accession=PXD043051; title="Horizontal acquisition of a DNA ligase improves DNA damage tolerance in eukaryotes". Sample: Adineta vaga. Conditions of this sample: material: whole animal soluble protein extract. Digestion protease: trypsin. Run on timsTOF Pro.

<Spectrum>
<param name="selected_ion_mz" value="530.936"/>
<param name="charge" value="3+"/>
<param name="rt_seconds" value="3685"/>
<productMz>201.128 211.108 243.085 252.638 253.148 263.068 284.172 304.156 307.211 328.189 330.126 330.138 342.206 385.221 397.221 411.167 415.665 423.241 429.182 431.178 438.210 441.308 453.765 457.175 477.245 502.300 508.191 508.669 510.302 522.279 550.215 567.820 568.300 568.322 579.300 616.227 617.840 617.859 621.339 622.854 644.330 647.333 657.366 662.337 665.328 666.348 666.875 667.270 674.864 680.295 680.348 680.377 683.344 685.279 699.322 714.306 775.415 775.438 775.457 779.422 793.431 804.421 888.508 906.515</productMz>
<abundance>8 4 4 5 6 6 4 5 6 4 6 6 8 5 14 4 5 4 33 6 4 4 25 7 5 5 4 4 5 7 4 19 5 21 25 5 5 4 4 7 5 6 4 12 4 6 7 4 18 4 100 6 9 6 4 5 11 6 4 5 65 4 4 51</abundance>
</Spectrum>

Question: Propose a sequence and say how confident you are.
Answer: [-17.0265]-QMDVDILITGHTHK (0.99)

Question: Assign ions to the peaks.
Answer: 284.172 (y2), 385.221 (y3), 522.279 (y4), 579.300 (y5), 680.348 (y6), 793.431 (y7), 397.221 (y7²⁺), 906.515 (y8), 453.765 (y8²⁺), 510.302 (y9²⁺), 567.820 (y10²⁺), 674.864 (y12²⁺), 457.175 (b4), 685.279 (b6), 252.638 (y4-H2O²⁺), 662.337 (y6-H2O), 775.415 (y7-H2O), 888.508 (y8-H2O), 666.348 (y12-NH3²⁺), 667.270 (b6-H2O), 429.182 (a4), 328.189 (internal VDI), 441.308 (internal ILIT), 568.322 (y10²⁺+i)

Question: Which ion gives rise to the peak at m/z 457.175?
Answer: Ion b4 is the peak at m/z 457.175: the first 4 residues (QMDV), charge 1+.

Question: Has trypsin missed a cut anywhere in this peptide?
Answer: It has none.

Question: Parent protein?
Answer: Vacuolar protein sorting-associated protein 29 (EDS130_LOCUS20930, A0A814QE35, Adineta ricciae), residues 105 to 118; the same sequence is also encoded elsewhere (other genes: 1).

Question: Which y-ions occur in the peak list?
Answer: y2, y3, y4, y5, y6, y7, y8, y9, y10 and y12.